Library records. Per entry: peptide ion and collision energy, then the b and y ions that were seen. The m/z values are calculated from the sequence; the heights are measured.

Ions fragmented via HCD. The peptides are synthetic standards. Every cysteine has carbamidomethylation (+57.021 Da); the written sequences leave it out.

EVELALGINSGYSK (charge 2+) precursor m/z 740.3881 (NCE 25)
mz 147.113 intens 2 (y1)
mz 229.118 intens 13 (b2)
mz 234.145 intens 7 (y2)
mz 358.161 intens 26 (b3)
mz 397.208 intens 3 (y3)
mz 454.230 intens 5 (y4)
mz 469.751 intens 2 (y9++)
mz 471.245 intens 12 (b4)
mz 505.269 intens 1 (y10++)
mz 541.262 intens 7 (y5)
mz 542.282 intens 28 (b5)
mz 561.811 intens 2 (y11++)
mz 626.333 intens 3 (y12++)
mz 655.305 intens 22 (y6)
mz 655.366 intens 11 (b6)
mz 712.388 intens 7 (b7)
mz 768.389 intens 16 (y7)
mz 825.410 intens 100 (y8)
mz 938.494 intens 63 (y9)
mz 1009.531 intens 47 (y10)
mz 1122.615 intens 18 (y11)
mz 1251.658 intens 16 (y12)

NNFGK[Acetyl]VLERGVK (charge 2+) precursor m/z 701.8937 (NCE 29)
mz 147.113 intens 50 (y1)
mz 229.093 intens 73 (b2)
mz 246.181 intens 5 (y2)
mz 303.203 intens 6 (y3)
mz 376.162 intens 37 (b3)
mz 433.183 intens 7 (b4)
mz 459.304 intens 25 (y4)
mz 485.806 intens 2 (y8++)
mz 514.317 intens 14 (y9++)
mz 550.796 intens 2 (b9++)
mz 579.307 intens 21 (b10++)
mz 587.851 intens 67 (y10++)
mz 588.346 intens 39 (y5)
mz 603.289 intens 14 (b5)
mz 628.841 intens 2 (b11++)
mz 644.872 intens 37 (y11++)
mz 701.430 intens 100 (y6)
mz 800.499 intens 53 (y7)
mz 815.441 intens 4 (b7)
mz 944.484 intens 2 (b8)
mz 970.604 intens 16 (y8)
mz 1027.626 intens 86 (y9)
mz 1100.585 intens 5 (b9)
mz 1157.606 intens 9 (b10)
mz 1174.694 intens 37 (y10)
mz 1256.675 intens 23 (b11)

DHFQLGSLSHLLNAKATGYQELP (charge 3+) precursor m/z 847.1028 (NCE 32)
mz 116.071 intens 63 (y1)
mz 229.155 intens 20 (y2)
mz 253.093 intens 100 (b2)
mz 393.182 intens 5 (b7++)
mz 400.162 intens 41 (b3)
mz 528.220 intens 23 (b4)
mz 561.770 intens 29 (b10++)
mz 618.312 intens 20 (b11++)
mz 641.304 intens 16 (b5)
mz 674.854 intens 11 (b12++)
mz 731.875 intens 10 (b13++)
mz 767.394 intens 21 (b14++)
mz 866.960 intens 8 (b16++)
mz 898.442 intens 5 (b8)
mz 985.474 intens 8 (b9)
mz 1027.526 intens 5 (b19++)

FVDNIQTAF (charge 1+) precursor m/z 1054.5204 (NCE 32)
mz 166.086 intens 17 (y1)
mz 237.123 intens 11 (y2)
mz 247.144 intens 55 (b2)
mz 362.171 intens 44 (b3)
mz 466.230 intens 9 (y4)
mz 476.214 intens 100 (b4)
mz 589.298 intens 86 (b5)
mz 717.357 intens 9 (b6)

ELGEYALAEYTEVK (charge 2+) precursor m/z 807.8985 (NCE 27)
mz 147.113 intens 9 (y1)
mz 243.134 intens 25 (b2)
mz 246.181 intens 12 (y2)
mz 300.155 intens 15 (b3)
mz 375.224 intens 9 (y3)
mz 429.198 intens 19 (b4)
mz 476.271 intens 17 (y4)
mz 592.261 intens 7 (b5)
mz 593.803 intens 3 (y10++)
mz 639.335 intens 27 (y5)
mz 663.298 intens 14 (b6)
mz 743.377 intens 2 (y13++)
mz 768.377 intens 36 (y6)
mz 776.383 intens 6 (b7)
mz 839.415 intens 100 (y7)
mz 847.420 intens 3 (b8)
mz 952.499 intens 79 (y8)
mz 976.462 intens 2 (b9)
mz 1023.536 intens 78 (y9)
mz 1186.599 intens 59 (y10)
mz 1315.642 intens 7 (y11)
mz 1372.663 intens 40 (y12)

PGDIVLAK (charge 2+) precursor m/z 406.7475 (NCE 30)
mz 147.113 intens 80 (y1)
mz 155.081 intens 29 (b2)
mz 218.150 intens 42 (y2)
mz 270.108 intens 52 (b3)
mz 331.234 intens 40 (y3)
mz 383.193 intens 52 (b4)
mz 430.302 intens 19 (y4)
mz 482.261 intens 38 (b5)
mz 543.386 intens 16 (y5)
mz 595.345 intens 11 (b6)
mz 658.413 intens 24 (y6)
mz 715.435 intens 100 (y7)

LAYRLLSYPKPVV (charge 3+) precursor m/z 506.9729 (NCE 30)
mz 118.086 intens 19 (y1)
mz 185.128 intens 25 (b2)
mz 217.155 intens 5 (y2)
mz 252.650 intens 2 (b4++)
mz 270.181 intens 19 (y5++)
mz 309.192 intens 4 (b5++)
mz 314.207 intens 100 (y3)
mz 365.734 intens 2 (b6++)
mz 409.250 intens 2 (b7++)
mz 442.302 intens 8 (y4)
mz 504.293 intens 11 (b4)
mz 539.355 intens 73 (y5)
mz 586.364 intens 4 (y10++)
mz 617.377 intens 22 (b5)
mz 651.882 intens 7 (b11++)
mz 667.895 intens 64 (y11++)
mz 701.416 intens 5 (b12++)
mz 702.419 intens 10 (y6)
mz 703.414 intens 65 (y12++)
mz 730.461 intens 13 (b6)
mz 789.451 intens 15 (y7)
mz 817.493 intens 42 (b7)
mz 980.556 intens 19 (b8)
mz 1205.704 intens 3 (b10)

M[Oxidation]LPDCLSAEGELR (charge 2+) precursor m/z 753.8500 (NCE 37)
mz 175.119 intens 26 (y1)
mz 261.127 intens 14 (b2)
mz 288.203 intens 36 (y2)
mz 417.246 intens 2 (y3)
mz 474.267 intens 35 (y4)
mz 603.310 intens 12 (y5)
mz 623.790 intens 7 (y11++)
mz 674.347 intens 23 (y6)
mz 761.379 intens 75 (y7)
mz 874.463 intens 29 (y8)
mz 1034.494 intens 54 (y9)
mz 1149.521 intens 31 (y10)
mz 1246.573 intens 100 (y11)
mz 1359.657 intens 3 (y12)

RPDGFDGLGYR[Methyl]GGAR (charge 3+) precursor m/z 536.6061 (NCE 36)
mz 175.119 intens 18 (y1)
mz 254.161 intens 15 (b2)
mz 303.178 intens 3 (y3)
mz 344.656 intens 2 (b6++)
mz 347.193 intens 1 (y6++)
mz 360.199 intens 25 (y4)
mz 369.188 intens 30 (b3)
mz 373.167 intens 2 (b7++)
mz 375.704 intens 2 (y7++)
mz 426.210 intens 4 (b4)
mz 460.757 intens 100 (y9++)
mz 518.270 intens 9 (y10++)
mz 573.278 intens 5 (b5)
mz 591.804 intens 2 (y11++)
mz 620.315 intens 68 (y12++)
mz 677.829 intens 22 (y13++)
mz 681.831 intens 5 (b13++)
mz 688.305 intens 24 (b6)
mz 717.350 intens 11 (b14++)
mz 726.355 intens 42 (y14++)
mz 745.326 intens 29 (b7)
mz 858.410 intens 3 (b8)
mz 915.432 intens 11 (b9)
mz 1078.495 intens 3 (b10)

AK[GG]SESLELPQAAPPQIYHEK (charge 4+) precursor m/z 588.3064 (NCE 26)
mz 147.113 intens 2 (y1)
mz 276.155 intens 2 (y2)
mz 314.182 intens 3 (b2)
mz 345.184 intens 2 (y5++)
mz 365.690 intens 2 (b6++)
mz 401.214 intens 1 (b3)
mz 413.214 intens 4 (y3)
mz 430.211 intens 10 (b7++)
mz 457.740 intens 2 (y7++)
mz 460.242 intens 97 (y12+++)
mz 486.753 intens 3 (b8++)
mz 497.937 intens 8 (y13+++)
mz 506.267 intens 26 (y8++)
mz 530.257 intens 2 (b4)
mz 541.785 intens 5 (y9++)
mz 576.278 intens 11 (y4)
mz 577.304 intens 9 (y10++)
mz 617.289 intens 10 (b5)
mz 641.333 intens 6 (y11++)
mz 689.362 intens 12 (y5)
mz 689.859 intens 100 (y12++)
mz 730.373 intens 16 (b6)
mz 746.401 intens 4 (y13++)
mz 810.923 intens 1 (y14++)
mz 817.420 intens 4 (y6)
mz 831.428 intens 2 (b15++)
mz 859.416 intens 66 (b7)
mz 914.473 intens 8 (y7)
mz 972.500 intens 28 (b8)
mz 1011.526 intens 36 (y8)
mz 1082.563 intens 6 (y9)
mz 1153.600 intens 11 (y10)